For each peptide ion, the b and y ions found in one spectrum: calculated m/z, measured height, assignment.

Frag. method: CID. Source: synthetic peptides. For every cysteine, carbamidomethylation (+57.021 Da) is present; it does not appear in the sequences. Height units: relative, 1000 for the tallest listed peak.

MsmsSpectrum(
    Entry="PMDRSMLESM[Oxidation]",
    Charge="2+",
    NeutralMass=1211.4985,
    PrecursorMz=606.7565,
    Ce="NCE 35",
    ions={229.101: (40, "b2"), 253.085: (490, "y2"), 344.127: (60, "b3"), 359.654: (10, "b6^2+"), 382.128: (90, "y3"), 416.196: (40, "b7^2+"), 435.196: (10, "y7^2+"), 480.717: (90, "b8^2+"), 495.212: (140, "y4"), 500.229: (80, "b4"), 524.234: (270, "b9^2+"), 558.230: (10, "y9^2+"), 587.261: (50, "b5"), 626.252: (30, "y5"), 713.284: (30, "y6"), 718.301: (290, "b6"), 831.385: (720, "b7"), 869.386: (70, "y7"), 960.428: (1000, "b8"), 984.412: (150, "y8"), 1047.460: (350, "b9"), 1115.453: (40, "y9")}
)

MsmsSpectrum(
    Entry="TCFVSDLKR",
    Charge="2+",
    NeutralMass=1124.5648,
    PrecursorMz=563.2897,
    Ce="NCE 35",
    ions={175.119: (50, "y1"), 262.086: (310, "b2"), 303.214: (80, "y2"), 409.154: (250, "b3"), 416.298: (190, "y3"), 432.751: (130, "y7^2+"), 508.222: (120, "b4"), 512.766: (250, "y8^2+"), 531.325: (150, "y4"), 595.254: (10, "b5"), 618.357: (640, "y5"), 710.281: (30, "b6"), 717.425: (480, "y6"), 823.365: (30, "b7"), 864.494: (1000, "y7"), 951.460: (20, "b8")}
)

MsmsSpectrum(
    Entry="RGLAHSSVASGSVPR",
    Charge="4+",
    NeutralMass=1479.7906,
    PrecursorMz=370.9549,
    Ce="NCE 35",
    ions={136.589: (20, "y2^2+"), 175.119: (30, "y1"), 229.640: (10, "y4^2+"), 258.150: (40, "y5^2+"), 268.159: (20, "b5^2+"), 272.172: (390, "y2"), 293.831: (30, "b9^3+"), 301.666: (40, "y6^2+"), 322.842: (30, "b10^3+"), 327.214: (20, "b3"), 355.191: (40, "b7^2+"), 361.856: (1000, "y11^3+"), 398.251: (300, "b4"), 403.883: (130, "b13^3+"), 404.725: (180, "b8^2+"), 440.243: (200, "b9^2+"), 458.272: (40, "y4"), 483.759: (70, "b10^2+"), 512.270: (80, "b11^2+"), 515.294: (20, "y5"), 555.786: (70, "b12^2+")}
)